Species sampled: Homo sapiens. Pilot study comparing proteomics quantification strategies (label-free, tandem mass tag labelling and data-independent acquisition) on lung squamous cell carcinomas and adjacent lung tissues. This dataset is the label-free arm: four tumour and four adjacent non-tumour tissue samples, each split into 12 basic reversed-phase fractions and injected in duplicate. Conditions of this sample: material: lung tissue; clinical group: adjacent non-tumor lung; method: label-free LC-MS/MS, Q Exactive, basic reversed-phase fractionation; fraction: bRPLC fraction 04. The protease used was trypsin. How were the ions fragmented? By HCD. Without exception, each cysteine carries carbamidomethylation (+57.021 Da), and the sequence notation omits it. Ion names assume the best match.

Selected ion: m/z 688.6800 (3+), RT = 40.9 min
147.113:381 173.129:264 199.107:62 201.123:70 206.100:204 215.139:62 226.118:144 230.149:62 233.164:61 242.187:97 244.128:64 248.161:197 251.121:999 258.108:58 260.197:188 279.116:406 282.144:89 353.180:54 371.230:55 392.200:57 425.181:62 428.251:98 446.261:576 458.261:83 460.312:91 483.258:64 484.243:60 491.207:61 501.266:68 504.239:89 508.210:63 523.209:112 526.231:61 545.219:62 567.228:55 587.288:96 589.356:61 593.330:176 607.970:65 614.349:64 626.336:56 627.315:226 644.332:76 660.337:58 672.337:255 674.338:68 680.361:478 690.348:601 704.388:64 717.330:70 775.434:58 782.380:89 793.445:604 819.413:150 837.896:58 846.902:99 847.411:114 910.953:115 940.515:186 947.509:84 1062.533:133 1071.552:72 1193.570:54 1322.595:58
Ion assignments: 147.11: y1, 260.20: y2, 819.41: y7, 226.12: b2-H2O, 1062.53: y9, 910.95: y15++, 847.41: y14++ 13C, 846.90: y14++, 242.19: y2-H2O, 460.31: y4, 782.38: y13++, 947.51: y8, 717.33: y12-NH3++, 501.27: b4, 614.35: b5, 483.26: b4-H2O, 244.13: b2, 704.39: y6, 589.36: y5, 484.24: b4-NH3, 837.90: y14-H2O++, 371.23: int. LKE, 1193.57: y10
Top hit: [+43.0058]-SLKELQEMDKDDESLIK (99%)
Mods: carbamylation on the N-terminus
Molecular formula: C86H146N22O34S
Precursor error: +4.3 ppm
Matched intensity: 25%
Bonds covered: 13 of 16
From protein: Rho GDP-dissociation inhibitor 2 (ARHGDIB, P52566)
Location: 31-47
Observed mass: 2063.018 Da
Residues the ladder does not order: S1-L2, Q6-E7, S14-L15